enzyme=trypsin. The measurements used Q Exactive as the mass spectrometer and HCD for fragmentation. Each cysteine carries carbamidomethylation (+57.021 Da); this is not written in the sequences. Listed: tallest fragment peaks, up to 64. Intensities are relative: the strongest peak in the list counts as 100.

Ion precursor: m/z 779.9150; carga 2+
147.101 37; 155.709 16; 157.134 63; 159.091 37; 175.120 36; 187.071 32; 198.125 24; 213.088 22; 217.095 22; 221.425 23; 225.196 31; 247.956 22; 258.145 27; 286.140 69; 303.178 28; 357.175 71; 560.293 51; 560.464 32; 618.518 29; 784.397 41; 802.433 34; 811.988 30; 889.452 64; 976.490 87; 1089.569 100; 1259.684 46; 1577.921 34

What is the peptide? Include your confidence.
AIDGLLSSLEAWAGR
Probability: 0.98

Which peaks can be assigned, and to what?
157.134 -> a2, 159.091 -> Imm-W, 175.120 -> y1, 286.140 -> int(IDG), 303.178 -> y3, 357.175 -> b4, 560.293 -> y5, 784.397 -> y7-H2O, 802.433 -> y7, 889.452 -> y8, 976.490 -> y9, 1089.569 -> y10, 1259.684 -> y12

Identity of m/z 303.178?
m/z: 303.178 | Ion: y3 | Description: the last 3 residues (AGR), charge 1+

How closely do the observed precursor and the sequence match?
The mass error is +0.2 ppm, as the calculated m/z is 779.9148.

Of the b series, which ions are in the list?
b4.